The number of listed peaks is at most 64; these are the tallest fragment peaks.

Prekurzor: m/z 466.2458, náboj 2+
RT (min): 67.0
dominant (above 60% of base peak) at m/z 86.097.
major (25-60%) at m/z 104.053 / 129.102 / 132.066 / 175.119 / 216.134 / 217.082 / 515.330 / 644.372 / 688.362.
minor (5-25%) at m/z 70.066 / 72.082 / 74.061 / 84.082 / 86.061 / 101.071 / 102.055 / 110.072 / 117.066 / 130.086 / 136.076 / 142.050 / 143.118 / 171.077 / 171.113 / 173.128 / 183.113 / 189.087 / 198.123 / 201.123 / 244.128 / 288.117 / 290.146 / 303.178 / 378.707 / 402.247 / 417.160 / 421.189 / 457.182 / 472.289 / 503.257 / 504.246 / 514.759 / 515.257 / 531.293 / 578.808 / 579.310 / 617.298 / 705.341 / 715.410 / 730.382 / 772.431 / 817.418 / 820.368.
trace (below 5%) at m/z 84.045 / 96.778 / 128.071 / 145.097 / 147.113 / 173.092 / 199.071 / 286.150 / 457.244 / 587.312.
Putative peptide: DTAELVQR (confidence 99%)
Chemical formula: C38H66N12O15 | Share of listed intensity explained: 41% | Bonds covered: 6 of 7 | Residues the ladder does not order: D1-T2
Peak identities:
imm(V) 72.082
imm(T) 74.061
imm(E-H2O) 84.045
imm(L/I) 86.097
imm(Q) 101.071
imm(E) 102.055
y1+ 175.119
a2+ 189.087
b2-H2O+ 199.071
b2+ 217.082
y2-NH3+ 286.150
b3+ 288.117
y2+ 303.178
y3+ 402.247
b4+ 417.160
prec-H2O++ 457.244
y4+ 515.330
y5+ 644.372
y6+ 715.410

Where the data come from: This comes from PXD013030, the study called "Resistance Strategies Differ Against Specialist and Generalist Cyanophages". Proteins extracted in 2% SDC with sonication, reduced, alkylated and digested twice with trypsin, desalted on C18 tips; label-free reverse-phase nanoLC (180 min gradient) on a Q Exactive Plus, positive mode, top-10 HCD. Recorded for this sample: organism: Synechococcus; treatment: cyanophage infection. The proteins had been digested by trypsin. Which fragmentation method? HCD.